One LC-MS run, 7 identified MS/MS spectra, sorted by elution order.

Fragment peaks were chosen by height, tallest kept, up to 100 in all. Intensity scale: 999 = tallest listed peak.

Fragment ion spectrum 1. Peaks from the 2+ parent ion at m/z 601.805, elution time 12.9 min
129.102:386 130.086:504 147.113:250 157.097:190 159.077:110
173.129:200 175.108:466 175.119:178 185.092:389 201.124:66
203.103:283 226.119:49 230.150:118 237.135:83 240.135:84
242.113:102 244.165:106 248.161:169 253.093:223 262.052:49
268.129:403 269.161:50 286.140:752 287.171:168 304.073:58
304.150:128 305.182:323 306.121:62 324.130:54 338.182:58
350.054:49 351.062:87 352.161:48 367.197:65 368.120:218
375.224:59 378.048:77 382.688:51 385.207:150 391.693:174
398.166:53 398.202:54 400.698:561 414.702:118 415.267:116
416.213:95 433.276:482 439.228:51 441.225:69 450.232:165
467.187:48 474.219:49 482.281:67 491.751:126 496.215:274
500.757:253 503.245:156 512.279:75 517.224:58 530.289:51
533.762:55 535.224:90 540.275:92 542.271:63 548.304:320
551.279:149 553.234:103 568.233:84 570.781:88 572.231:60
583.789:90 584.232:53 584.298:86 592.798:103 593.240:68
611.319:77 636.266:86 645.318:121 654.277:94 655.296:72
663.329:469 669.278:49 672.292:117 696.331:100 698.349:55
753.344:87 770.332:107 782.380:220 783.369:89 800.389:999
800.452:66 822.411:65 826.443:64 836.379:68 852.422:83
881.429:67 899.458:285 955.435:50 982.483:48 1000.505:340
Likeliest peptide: TTTVHDDKGTK - 99%
Calculated monoisotopic mass: 1201.5939 Da
What each peak is: 129.102 y1-H2O+; 130.086 y1-NH3+; 147.113 y1+; 159.077 GT internal; 173.129 TV-CO internal; 175.108 a2+; 185.092 b2-H2O+; 201.124 TV internal; 203.103 b2+; 230.150 y2-H2O+; 237.135 VH internal; 248.161 y2+; 253.093 HD internal; 286.140 b3-H2O+; 287.171 y3-H2O+; 304.150 b3+; 305.182 y3+; 338.182 TVH internal; 352.161 VHD internal; 368.120 HDD internal; 385.207 b4-H2O+; 391.693 y7-H2O++; 400.698 y7++; 415.267 y4-H2O+; 433.276 y4+; 439.228 TTVH internal; 441.225 y8-H2O++; 450.232 y8++; 467.187 VHDD internal; 491.751 y9-H2O++; 496.215 HDDK internal; 500.757 y9++; 512.279 a5+; 530.289 y5-H2O+; 540.275 b5+; 542.271 y10-H2O++; 548.304 y5+; 551.279 y10++; 592.798 parent-H2O++; 645.318 y6-H2O+; 663.329 y6+; 770.332 b7+; 782.380 y7-H2O+; 783.369 y7-NH3+; 800.389 y7+; 899.458 y8+; 1000.505 y9+

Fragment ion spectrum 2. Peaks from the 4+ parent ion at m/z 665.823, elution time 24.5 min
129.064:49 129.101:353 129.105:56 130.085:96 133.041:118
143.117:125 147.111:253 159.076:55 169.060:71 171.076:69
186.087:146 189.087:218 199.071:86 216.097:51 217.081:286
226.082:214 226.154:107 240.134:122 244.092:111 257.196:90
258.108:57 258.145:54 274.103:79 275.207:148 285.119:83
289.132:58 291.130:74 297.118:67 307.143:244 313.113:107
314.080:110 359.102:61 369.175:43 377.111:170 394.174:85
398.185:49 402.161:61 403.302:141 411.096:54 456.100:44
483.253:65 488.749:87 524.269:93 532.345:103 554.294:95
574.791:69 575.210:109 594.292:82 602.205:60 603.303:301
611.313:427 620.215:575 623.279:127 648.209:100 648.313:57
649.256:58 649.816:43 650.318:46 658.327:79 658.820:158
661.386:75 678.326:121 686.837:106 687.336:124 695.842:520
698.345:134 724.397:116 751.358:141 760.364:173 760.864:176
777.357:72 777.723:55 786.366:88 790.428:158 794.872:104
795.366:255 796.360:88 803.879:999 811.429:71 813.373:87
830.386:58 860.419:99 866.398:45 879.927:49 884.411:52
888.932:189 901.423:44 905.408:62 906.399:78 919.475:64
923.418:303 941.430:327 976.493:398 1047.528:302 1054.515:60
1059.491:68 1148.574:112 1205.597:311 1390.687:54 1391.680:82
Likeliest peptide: ENSPKQEAGISEGQGTAGEEEEKKK - 99%
Calculated monoisotopic mass: 2659.2573 Da
What each peak is: 129.064 AG internal; 129.101 y1-H2O+; 130.085 y1-NH3+; 147.111 y1+; 159.076 GT internal; 186.087 GQ internal; 189.087 SE-CO internal; 199.071 SE-H2O internal; 216.097 a2+; 217.081 SE internal; 226.082 b2-H2O+; 226.154 PK internal; 240.134 EK-H2O internal; 244.092 b2+; 257.196 y2-H2O+; 258.108 QE internal; 258.145 EK internal; 274.103 SEG internal; 275.207 y2+; 313.113 b3-H2O+; 398.185 b7-H2O++; 402.161 SEGQ internal; 403.302 y3+; 483.253 PKQE internal; 488.749 y8++; 524.269 y9++; 532.345 y4+; 554.294 PKQEA internal; 574.791 y10++; 594.292 y11-H2O++; 603.303 y11++; 611.313 PKQEAG internal; 658.327 y12-H2O++; 658.820 y12-NH3++; 661.386 y5+; 686.837 y13-H2O++; 687.336 y13-NH3++; 695.842 y13++; 751.358 y14-H2O++; 760.364 y14++; 760.864 y14++ M+1; 790.428 y6+; 794.872 y15-H2O++; 795.366 b7-H2O+; 803.879 y15++; 813.373 b7+; 860.419 y16++; 866.398 b8-H2O+; 879.927 y17-H2O++; 884.411 b8+; 888.932 y17++; 919.475 y7+; 923.418 b9-H2O+; 941.430 b9+; 976.493 y8+; 1047.528 y9+; 1054.515 b10+; 1148.574 y10+; 1205.597 y11+; 1390.687 y13+; 1391.680 y13+ M+1

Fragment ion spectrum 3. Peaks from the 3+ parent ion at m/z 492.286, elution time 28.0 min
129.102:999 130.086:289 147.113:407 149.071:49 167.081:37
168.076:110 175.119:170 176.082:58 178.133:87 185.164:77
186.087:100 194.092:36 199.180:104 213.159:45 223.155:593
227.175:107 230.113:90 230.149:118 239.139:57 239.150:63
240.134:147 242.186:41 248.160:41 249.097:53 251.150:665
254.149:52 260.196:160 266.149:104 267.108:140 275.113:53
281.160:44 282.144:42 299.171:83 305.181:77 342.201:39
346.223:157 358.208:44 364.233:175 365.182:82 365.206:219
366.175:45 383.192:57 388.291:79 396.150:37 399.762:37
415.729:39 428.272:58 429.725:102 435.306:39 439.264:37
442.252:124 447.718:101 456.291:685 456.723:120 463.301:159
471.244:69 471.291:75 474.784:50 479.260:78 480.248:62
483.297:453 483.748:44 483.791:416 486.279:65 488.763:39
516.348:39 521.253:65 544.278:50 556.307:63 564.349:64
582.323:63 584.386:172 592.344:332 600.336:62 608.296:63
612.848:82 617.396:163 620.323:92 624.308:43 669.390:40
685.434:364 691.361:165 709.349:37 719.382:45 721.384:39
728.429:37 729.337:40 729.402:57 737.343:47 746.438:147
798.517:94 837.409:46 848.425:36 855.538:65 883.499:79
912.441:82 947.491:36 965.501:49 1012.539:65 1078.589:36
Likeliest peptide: HLLVEHETQKLK - 99%
Calculated monoisotopic mass: 1473.8304 Da
What each peak is: 129.102 y1-H2O+; 130.086 y1-NH3+; 147.113 y1+; 223.155 a2+; 242.186 y2-H2O+; 251.150 b2+; 260.196 y2+; 342.201 LVE internal; 346.223 b3-H2O+; 358.208 TQK internal; 364.233 b3+; 365.206 b6++; 366.175 VEH internal; 388.291 y3+; 396.150 EHE internal; 429.725 b7++; 435.306 a4+; 442.252 y7++; 463.301 b4+; 471.244 b8-H2O++; 471.291 TQKL internal; 479.260 LVEH internal; 480.248 b8++; 486.279 parent-H2O+++; 516.348 y4+; 544.278 b9++; 556.307 y9++; 564.349 a5+; 592.344 b5+; 612.848 y10++; 617.396 y5+; 669.390 y11++; 728.429 y6-H2O+; 729.402 b6+; 746.438 y6+; 883.499 y7+; 1012.539 y8+

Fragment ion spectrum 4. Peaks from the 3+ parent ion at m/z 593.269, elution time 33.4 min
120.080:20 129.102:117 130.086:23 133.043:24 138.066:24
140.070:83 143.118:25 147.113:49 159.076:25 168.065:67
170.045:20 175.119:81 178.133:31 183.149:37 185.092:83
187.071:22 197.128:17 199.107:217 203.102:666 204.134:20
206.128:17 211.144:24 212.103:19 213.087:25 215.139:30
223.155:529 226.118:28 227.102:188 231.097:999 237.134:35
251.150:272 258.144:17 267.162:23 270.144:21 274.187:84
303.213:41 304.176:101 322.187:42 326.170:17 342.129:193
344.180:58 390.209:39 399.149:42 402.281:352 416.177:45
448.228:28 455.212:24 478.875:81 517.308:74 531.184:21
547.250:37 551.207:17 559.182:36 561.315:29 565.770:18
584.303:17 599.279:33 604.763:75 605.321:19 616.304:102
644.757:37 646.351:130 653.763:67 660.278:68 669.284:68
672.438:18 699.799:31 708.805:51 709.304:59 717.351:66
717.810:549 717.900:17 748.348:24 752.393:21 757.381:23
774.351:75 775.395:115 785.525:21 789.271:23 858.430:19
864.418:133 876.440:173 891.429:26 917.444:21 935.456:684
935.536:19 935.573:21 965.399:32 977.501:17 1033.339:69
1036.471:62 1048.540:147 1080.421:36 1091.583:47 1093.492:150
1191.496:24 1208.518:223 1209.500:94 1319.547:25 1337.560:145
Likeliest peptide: TELPEDGC(+57.02)TEEDVRK - 99%
Calculated monoisotopic mass: 1776.7836 Da
What each peak is: 129.102 y1-H2O+; 130.086 y1-NH3+; 133.043 immonium C(cam); 147.113 y1+; 183.149 LP-CO internal; 199.107 PE-CO internal; 203.102 a2+; 211.144 LP internal; 213.087 b2-H2O+; 227.102 PE internal; 231.097 b2+; 303.213 y2+; 326.170 b3-H2O+; 342.129 PED internal; 344.180 b3+; 399.149 PEDG internal; 402.281 y3+; 455.212 LPED internal; 478.875 y12+++; 517.308 y4+; 547.250 y9++; 559.182 PEDGC(+57.02) internal; 604.763 y10++; 646.351 y5+; 660.278 y11-H2O++; 669.284 y11++; 708.805 y12-H2O++; 709.304 y12-NH3++; 717.810 y12++; 757.381 y6-H2O+; 774.351 y13++; 775.395 y6+; 858.430 y7-H2O+; 876.440 y7+; 1036.471 y8+; 1093.492 y9+; 1191.496 y10-NH3+; 1208.518 y10+; 1319.547 y11-H2O+; 1337.560 y11+

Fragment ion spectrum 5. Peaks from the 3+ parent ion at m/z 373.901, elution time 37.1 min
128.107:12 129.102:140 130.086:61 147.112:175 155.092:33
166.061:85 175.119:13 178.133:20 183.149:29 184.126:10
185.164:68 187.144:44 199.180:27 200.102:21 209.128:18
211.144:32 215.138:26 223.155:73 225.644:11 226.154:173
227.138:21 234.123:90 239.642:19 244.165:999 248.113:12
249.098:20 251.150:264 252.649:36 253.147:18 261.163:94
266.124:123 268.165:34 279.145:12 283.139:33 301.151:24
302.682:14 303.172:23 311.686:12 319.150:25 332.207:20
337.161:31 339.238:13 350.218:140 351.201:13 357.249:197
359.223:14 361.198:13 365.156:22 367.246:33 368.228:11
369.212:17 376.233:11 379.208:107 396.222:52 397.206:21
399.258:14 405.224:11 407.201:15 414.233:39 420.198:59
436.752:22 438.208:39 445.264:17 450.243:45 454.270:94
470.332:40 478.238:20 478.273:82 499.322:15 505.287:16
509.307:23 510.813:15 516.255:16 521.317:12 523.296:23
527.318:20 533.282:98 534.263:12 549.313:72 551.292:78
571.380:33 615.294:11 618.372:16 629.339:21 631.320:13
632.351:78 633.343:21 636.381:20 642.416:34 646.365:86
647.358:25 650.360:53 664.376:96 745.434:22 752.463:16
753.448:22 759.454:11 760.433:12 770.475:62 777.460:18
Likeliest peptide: VLHQATILPK - 99%
Calculated monoisotopic mass: 1118.6812 Da
What each peak is: 129.102 y1-H2O+; 130.086 y1-NH3+; 147.112 y1+; 183.149 LP-CO internal; 185.164 a2+; 187.144 TI-CO internal; 200.102 QA internal; 211.144 LP internal; 215.138 TI internal; 223.155 LH-CO internal; 226.154 y2-H2O+; 227.138 y2-NH3+; 239.642 b4++; 244.165 y2+; 251.150 LH internal; 266.124 HQ internal; 283.139 QAT-H2O internal; 301.151 QAT internal; 332.207 b3-H2O+; 337.161 HQA internal; 339.238 y3-H2O+; 350.218 b3+; 357.249 y3+; 368.228 parent-NH3+++; 379.208 LHQ internal; 399.258 ATIL internal; 414.233 QATI internal; 438.208 HQAT internal; 445.264 y8-H2O++; 450.243 LHQA internal; 454.270 y8++; 470.332 y4+; 478.273 b4+; 510.813 y9++; 521.317 a5+; 549.313 b5+; 571.380 y5+; 632.351 b6-H2O+; 642.416 y6+; 650.360 b6+; 745.434 b7-H2O+; 752.463 y7-H2O+; 753.448 y7-NH3+; 770.475 y7+

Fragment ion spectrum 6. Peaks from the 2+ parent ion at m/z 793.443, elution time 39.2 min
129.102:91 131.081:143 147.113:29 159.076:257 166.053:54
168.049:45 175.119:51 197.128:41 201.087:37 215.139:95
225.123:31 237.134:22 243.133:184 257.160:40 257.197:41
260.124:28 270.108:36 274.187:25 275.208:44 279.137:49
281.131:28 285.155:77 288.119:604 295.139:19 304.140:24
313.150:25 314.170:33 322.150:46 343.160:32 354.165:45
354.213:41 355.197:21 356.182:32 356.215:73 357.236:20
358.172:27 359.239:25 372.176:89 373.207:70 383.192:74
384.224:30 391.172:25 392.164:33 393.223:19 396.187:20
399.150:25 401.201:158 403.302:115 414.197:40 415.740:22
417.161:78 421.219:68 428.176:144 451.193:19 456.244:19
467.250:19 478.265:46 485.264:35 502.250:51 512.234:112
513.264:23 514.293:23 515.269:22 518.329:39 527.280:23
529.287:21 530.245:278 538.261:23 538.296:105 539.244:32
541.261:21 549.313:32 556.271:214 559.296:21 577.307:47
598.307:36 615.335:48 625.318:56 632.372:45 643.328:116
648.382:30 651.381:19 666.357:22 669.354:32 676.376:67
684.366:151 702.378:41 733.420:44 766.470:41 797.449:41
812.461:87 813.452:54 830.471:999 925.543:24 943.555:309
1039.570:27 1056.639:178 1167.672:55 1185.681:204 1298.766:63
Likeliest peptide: SAEIELLPTNDKKK - 99%
Calculated monoisotopic mass: 1584.8723 Da
What each peak is: 129.102 y1-H2O+; 131.081 a2+; 147.113 y1+; 159.076 b2+; 201.087 AE internal; 215.139 EI-CO internal; 225.123 EI-H2O internal; 243.133 EI internal; 257.197 y2-H2O+; 260.124 a3+; 270.108 b3-H2O+; 275.208 y2+; 288.119 b3+; 295.139 PTN-H2O internal; 313.150 PTN internal; 314.170 AEI internal; 354.165 EIE-H2O internal; 356.215 IEL internal; 358.172 NDK internal; 372.176 EIE internal; 373.207 a4+; 383.192 b4-H2O+; 401.201 b4+; 403.302 y3+; 415.740 y7++; 428.176 PTND internal; 485.264 EIEL internal; 502.250 a5+; 512.234 b5-H2O+; 518.329 y4+; 530.245 b5+; 556.271 PTNDK internal; 615.335 a6+; 625.318 b6-H2O+; 632.372 y5+; 643.328 b6+; 684.366 PTNDKK internal; 733.420 y6+; 812.461 y7-H2O+; 813.452 y7-NH3+; 830.471 y7+; 925.543 y8-H2O+; 943.555 y8+; 1056.639 y9+; 1167.672 y10-H2O+; 1185.681 y10+; 1298.766 y11+

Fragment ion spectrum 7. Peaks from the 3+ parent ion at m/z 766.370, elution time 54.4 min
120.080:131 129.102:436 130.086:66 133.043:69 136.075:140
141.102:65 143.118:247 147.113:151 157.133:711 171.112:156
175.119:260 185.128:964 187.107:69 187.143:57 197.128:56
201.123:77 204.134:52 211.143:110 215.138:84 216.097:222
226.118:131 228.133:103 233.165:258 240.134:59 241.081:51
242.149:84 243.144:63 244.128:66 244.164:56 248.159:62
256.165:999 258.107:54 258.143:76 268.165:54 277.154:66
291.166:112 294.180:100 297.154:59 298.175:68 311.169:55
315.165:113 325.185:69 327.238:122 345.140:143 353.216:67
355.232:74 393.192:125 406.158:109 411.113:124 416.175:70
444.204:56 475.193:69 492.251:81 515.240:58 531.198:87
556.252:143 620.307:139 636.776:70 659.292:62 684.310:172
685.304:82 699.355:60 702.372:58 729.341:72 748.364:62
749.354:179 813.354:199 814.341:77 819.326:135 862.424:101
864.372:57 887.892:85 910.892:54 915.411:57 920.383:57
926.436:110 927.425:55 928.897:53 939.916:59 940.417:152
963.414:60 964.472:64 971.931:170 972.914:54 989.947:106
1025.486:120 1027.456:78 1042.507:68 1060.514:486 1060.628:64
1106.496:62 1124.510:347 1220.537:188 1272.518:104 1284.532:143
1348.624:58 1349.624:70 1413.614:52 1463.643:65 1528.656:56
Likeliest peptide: ALAVSQEADKC(+57.02)PTLEQYAM(+15.99)R - 99%
Calculated monoisotopic mass: 2296.0828 Da
What each peak is: 133.043 immonium C(cam); 136.075 immonium Y; 157.133 a2+; 175.119 y1+; 185.128 b2+; 240.134 AVS-H2O internal; 256.165 b3+; 258.143 AVS internal; 297.154 VSQ-H2O internal; 315.165 VSQ internal; 327.238 a4+; 345.140 SQE internal; 355.232 b4+; 393.192 y3+; 416.175 SQEA internal; 444.204 VSQE internal; 475.193 ADKC(+57.02) internal; 492.251 y4-CH4SO+; 556.252 y4+; 684.310 y5+; 749.354 y6-CH4SO+; 813.354 y6+; 862.424 b16-H2O++; 926.436 y7+; 963.414 y16-NH3++; 971.931 y16++

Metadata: The sample was obtained from Homo sapiens. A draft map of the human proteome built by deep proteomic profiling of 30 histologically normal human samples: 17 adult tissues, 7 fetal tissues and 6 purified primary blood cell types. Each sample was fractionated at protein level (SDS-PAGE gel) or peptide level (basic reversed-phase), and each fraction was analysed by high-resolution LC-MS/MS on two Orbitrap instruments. Sample details: clinical group: histologically normal; time: fetal; material: liver; extract: basic reversed-phase peptide fractionation; method: basic reversed-phase fractionation, LTQ Orbitrap Elite; fraction: 20. MS/MS fragmentation: HCD.